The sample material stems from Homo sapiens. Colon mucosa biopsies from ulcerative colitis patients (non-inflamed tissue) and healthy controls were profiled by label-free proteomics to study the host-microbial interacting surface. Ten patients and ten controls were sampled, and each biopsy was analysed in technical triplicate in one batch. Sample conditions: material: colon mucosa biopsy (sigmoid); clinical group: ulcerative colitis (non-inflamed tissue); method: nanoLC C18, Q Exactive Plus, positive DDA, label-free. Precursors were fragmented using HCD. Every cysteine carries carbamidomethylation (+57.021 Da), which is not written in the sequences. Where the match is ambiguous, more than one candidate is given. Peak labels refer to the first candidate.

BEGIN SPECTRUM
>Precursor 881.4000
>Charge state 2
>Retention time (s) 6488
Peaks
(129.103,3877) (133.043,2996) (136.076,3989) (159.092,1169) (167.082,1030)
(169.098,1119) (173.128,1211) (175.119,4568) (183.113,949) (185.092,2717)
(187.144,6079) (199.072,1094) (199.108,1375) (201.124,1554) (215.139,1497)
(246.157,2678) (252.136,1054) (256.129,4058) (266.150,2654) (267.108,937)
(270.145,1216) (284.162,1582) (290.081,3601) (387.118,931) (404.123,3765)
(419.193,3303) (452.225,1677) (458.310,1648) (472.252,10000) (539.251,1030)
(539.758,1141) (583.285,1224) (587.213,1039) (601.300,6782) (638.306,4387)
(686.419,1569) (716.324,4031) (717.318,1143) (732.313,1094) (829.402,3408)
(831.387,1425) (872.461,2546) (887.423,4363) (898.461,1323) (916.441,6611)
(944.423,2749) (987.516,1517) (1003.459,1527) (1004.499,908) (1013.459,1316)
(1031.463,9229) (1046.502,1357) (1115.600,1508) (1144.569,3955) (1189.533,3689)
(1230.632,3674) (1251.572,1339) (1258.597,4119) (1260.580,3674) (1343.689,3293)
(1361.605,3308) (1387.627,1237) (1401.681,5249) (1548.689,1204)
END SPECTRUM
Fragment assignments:
y1 +R 175.119
y2 +A 246.157
y4 +PE 472.252
y5 +E 601.300
y6 +D 716.324
y7 +L 829.402
y8 +S 916.441
y9 +D 1031.463
y10 +L 1144.569
y11 +N 1258.597
b2 +TL 215.139
b9 1046.502
b12 +DEP 1387.627
y5-H2O 583.285
y9-H2O 1013.459
a2 187.144
int(CEN) 404.123
Imm-C(cam) 133.043
Rank 1: TLCENLDSLDEPEAR
Estimated confidence: 99%
Other contenders: none
Modifications: only the fixed ones; Cleavages seen: 12 of 14; Organism: Homo sapiens; Stretches of unproven order: T1-L2, C3-E4